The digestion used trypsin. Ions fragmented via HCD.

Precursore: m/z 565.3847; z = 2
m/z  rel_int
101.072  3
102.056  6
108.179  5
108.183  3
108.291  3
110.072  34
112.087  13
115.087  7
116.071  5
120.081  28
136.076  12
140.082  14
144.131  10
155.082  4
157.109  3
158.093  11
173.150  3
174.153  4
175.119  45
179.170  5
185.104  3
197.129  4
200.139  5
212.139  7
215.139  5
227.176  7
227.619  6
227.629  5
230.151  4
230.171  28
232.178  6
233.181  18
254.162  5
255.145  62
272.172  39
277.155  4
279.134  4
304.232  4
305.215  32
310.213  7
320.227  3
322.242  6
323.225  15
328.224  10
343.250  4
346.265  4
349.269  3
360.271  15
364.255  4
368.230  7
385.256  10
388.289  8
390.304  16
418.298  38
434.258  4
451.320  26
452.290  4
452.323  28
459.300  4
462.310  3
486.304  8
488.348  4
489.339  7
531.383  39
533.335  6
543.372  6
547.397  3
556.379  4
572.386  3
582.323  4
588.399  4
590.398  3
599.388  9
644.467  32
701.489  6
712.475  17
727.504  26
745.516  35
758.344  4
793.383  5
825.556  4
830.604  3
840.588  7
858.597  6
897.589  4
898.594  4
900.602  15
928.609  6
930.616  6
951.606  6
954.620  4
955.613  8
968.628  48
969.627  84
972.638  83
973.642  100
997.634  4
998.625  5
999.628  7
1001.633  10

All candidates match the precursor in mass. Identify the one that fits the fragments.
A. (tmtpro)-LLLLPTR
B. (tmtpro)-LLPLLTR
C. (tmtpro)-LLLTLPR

Best fit: C

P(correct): 0.99
Labelled peaks: 112.087 = imm R-NH3, 157.109 = y1-H2O, 158.093 = y1-NH3, 175.119 = y1, 254.162 = y2-H2O, 255.145 = y2-NH3, 272.172 = y2, 305.215 = cleaved tag, 310.213 = int LLT-H2O, 328.224 = int LLT, 368.230 = y3-NH3, 385.256 = y3, 390.304 = a1, 418.298 = b1, 486.304 = y4, 531.383 = b2, 556.379 = precursor-H2O^2, 599.388 = y5, 644.467 = b3, 712.475 = y6, 727.504 = b4-H2O, 745.516 = b4, 830.604 = a5, 840.588 = b5-H2O, 858.597 = b5